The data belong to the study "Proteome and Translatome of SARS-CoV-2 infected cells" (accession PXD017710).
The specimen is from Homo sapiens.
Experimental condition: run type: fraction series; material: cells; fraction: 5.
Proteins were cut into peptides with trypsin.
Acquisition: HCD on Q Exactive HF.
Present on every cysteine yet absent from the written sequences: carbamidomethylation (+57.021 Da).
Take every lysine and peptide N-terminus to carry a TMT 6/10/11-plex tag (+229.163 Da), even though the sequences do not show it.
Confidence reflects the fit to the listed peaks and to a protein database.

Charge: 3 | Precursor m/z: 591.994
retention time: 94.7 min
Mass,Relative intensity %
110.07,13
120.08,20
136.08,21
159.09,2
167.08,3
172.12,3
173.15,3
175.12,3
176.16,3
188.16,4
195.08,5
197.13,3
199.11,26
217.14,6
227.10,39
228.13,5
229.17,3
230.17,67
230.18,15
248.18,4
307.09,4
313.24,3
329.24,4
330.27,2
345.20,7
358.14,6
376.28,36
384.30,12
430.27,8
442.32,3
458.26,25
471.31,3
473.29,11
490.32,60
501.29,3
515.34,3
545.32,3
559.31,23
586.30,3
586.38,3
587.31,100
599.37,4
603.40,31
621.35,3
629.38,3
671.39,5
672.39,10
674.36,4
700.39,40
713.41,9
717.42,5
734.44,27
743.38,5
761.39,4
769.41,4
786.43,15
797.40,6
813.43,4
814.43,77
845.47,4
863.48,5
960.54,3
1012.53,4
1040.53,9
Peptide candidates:
1. PMEINPEMLNK (confidence 0.99)
PTMs: only the fixed ones
Theoretical neutral mass: 1772.9571 Da
Protein: Ubiquitin carboxyl-terminal hydrolase isozyme L1 (UCHL1, P09936)
Protein positions: 5-15
Measured neutral mass: 1772.960 Da
Stretches of unproven order: P1-M2
Identified fragments: 376.28 = y1, 490.32 = y2, 603.40 = y3, 734.44 = y4, 863.48 = y5, 960.54 = y6, 458.26 = b2, 587.31 = b3, 700.39 = b4, 814.43 = b5, 1040.53 = b7, 473.29 = y2-NH3, 586.38 = y3-NH3, 717.42 = y4-NH3, 845.47 = y5-H2O, 797.40 = b5-NH3, 430.27 = a2, 559.31 = a3, 672.39 = a4, 1012.53 = a7, 199.11 = internal PE-CO, 227.10 = internal PE, 228.13 = internal IN, 358.14 = internal PEM, 230.17 = whole tag